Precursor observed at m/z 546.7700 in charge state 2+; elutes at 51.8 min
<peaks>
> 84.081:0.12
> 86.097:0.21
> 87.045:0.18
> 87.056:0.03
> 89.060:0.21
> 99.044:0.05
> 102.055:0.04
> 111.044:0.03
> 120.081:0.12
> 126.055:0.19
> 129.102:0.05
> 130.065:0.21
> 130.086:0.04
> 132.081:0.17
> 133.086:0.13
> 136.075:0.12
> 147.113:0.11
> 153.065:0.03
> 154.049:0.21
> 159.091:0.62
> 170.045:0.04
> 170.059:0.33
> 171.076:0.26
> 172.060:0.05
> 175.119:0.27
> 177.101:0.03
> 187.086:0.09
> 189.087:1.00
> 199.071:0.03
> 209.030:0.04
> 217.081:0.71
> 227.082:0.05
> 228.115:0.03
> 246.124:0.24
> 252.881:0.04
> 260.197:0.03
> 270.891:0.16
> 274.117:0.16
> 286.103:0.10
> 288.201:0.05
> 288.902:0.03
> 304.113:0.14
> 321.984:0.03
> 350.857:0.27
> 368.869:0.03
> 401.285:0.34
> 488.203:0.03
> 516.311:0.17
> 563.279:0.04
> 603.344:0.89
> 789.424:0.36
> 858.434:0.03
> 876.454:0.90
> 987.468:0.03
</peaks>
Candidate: SESWSDLLR
Confidence: firm
Competing matches: none
PTMs: none | Mass error: +0.6 ppm | Intensity explained: 63% | Backbone bonds with an ion: 7 of 8 | Taxon: Saccharomyces cerevisiae
What each peak is: 86.097 (imm L/I); 102.055 (imm E); 159.091 (imm W); 175.119 (y1); 189.087 (a2); 199.071 (b2-H2O); 217.081 (b2); 246.124 (internal SW-CO); 274.117 (internal SW); 286.103 (b3-H2O); 288.201 (y2); 304.113 (b3); 401.285 (y3); 516.311 (y4); 603.344 (y5); 789.424 (y6); 876.454 (y7)

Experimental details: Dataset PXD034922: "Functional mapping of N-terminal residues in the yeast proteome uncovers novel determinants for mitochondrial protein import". Taxon: Saccharomyces cerevisiae. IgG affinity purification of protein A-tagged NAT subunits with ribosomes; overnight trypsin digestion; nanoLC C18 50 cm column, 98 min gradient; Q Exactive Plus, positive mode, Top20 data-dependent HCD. The peptides result from digestion with trypsin. Ions fragmented via HCD.